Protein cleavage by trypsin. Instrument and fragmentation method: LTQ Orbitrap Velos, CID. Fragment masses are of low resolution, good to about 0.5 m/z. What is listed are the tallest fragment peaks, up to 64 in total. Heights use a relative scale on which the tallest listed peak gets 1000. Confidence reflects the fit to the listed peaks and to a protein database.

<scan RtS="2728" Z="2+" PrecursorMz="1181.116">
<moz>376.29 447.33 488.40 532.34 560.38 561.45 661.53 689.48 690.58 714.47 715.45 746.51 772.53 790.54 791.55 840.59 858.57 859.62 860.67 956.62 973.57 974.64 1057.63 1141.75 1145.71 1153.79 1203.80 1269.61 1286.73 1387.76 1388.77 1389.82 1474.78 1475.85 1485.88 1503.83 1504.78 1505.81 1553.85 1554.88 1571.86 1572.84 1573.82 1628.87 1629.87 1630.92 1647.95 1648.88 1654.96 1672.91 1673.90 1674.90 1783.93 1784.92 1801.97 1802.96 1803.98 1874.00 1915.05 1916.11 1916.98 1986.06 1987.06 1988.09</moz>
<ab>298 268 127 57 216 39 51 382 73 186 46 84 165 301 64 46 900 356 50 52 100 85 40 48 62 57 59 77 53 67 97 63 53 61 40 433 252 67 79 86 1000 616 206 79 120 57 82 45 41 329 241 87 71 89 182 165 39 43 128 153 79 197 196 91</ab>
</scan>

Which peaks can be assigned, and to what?
| m/z | ion |
|---|---|
| 488.40 | y4 |
| 714.47 | y6 +PE |
| 858.57 | y8 +GS |
| 973.57 | y9 +D |
| 1286.73 | y12 +QGQ |
| 1387.76 | y13 +T |
| 1474.78 | y14 +S |
| 1571.86 | y15 +P |
| 1672.91 | y16 +T |
| 1801.97 | y17 +E |
| 1915.05 | y18 +L |
| 1986.06 | y19 +A |
| 376.29 | b1 +[+304.2054]-A |
| 447.33 | b2 +A |
| 560.38 | b3 +L |
| 689.48 | b4 +E |
| 790.54 | b5 +T |
| 974.64 | b7 +PS |
| 1203.80 | b9 +TQ |
| 1388.77 | b11 +GQ |
| 1503.83 | b12 +D |
| 1647.95 | b14 +GS |
| 1874.00 | b16 +PE |
| 840.59 | y8-18 |
| 1141.75 | y11-17 |
| 1269.61 | y12-17 |
| 1553.85 | y15-18 |
| 1554.88 | y15-17 |
| 1654.96 | y16-18 |
| 1783.93 | y17-18 |
| 1784.92 | y17-17 |
| 772.53 | b5-18 |
| 1057.63 | b8-18 |
| 1485.88 | b12-18 |
| 1629.87 | b14-18 |
| 532.34 | a3 |
| 661.53 | a4 |
| 1475.85 | a12 |
| 561.45 | b3 isotope |
| 690.58 | b4 isotope |
| 715.45 | y6 isotope |
| 791.55 | b5 isotope |
| 859.62 | y8 isotope |
| 1389.82 | b11 isotope |
| 1504.78 | b12 isotope |
| 1572.84 | y15 isotope |
| 1648.88 | b14 isotope |
| 1673.90 | y16 isotope |
| 1802.96 | y17 isotope |
| 1916.11 | y18 isotope |
| 1987.06 | y19 isotope |

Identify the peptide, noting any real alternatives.
[+304.2054]-AALETPSTQGQDGSPESLIR
Probability: 99%

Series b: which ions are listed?
b1, b2, b3, b4, b5, b7, b9, b11, b12, b14 and b16.